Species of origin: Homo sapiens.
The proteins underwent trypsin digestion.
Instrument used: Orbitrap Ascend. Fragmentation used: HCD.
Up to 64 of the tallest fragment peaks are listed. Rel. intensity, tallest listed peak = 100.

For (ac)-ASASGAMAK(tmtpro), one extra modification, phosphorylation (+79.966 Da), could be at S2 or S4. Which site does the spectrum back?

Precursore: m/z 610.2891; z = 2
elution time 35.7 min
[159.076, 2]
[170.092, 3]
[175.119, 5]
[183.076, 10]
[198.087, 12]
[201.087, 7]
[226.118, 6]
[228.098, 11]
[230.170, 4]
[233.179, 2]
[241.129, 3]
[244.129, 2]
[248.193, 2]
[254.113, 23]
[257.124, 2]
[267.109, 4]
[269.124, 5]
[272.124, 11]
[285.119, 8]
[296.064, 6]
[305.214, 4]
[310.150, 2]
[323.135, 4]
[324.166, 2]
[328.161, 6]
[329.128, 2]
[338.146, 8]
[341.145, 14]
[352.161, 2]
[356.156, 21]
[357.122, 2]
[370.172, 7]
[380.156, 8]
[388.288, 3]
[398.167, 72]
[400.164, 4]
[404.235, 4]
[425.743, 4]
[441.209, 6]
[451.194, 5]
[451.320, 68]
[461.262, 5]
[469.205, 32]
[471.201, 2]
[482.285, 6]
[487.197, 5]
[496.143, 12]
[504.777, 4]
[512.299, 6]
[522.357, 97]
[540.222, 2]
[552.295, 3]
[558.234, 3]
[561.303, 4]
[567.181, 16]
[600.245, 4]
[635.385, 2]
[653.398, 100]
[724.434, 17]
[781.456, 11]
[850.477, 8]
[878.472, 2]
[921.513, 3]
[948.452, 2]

The position is S4, as in (ac)-ASAS(ph)GAMAK(tmtpro). Ion(s) b2 at 201.087, b3 at 272.124 and y6 at 948.452: match for S4, no match for S2.

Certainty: 99%
Assigned peaks: [(653.398, "y3"), (522.357, "y2"), (398.167, "b5-H3PO4"), (451.320, "y1"), (469.205, "b6-H3PO4"), (254.113, "b3-H2O"), (724.434, "y4"), (567.181, "b6"), (341.145, "b4-H3PO4"), (496.143, "b5"), (781.456, "y5"), (272.124, "b3"), (183.076, "b2-H2O"), (850.477, "y6-H3PO4"), (201.087, "b2"), (296.064, "int(AS(ph)G)"), (461.262, "y7-H3PO4²⁺"), (600.245, "b7-H3PO4"), (504.777, "y8-H3PO4²⁺"), (425.743, "y6-H3PO4²⁺"), (305.214, "whole tag"), (561.303, "parent-H3PO4²⁺"), (921.513, "y7-H3PO4"), (635.385, "y3-H2O"), (159.076, "int(SA)"), (948.452, "y6"), (244.129, "a3")]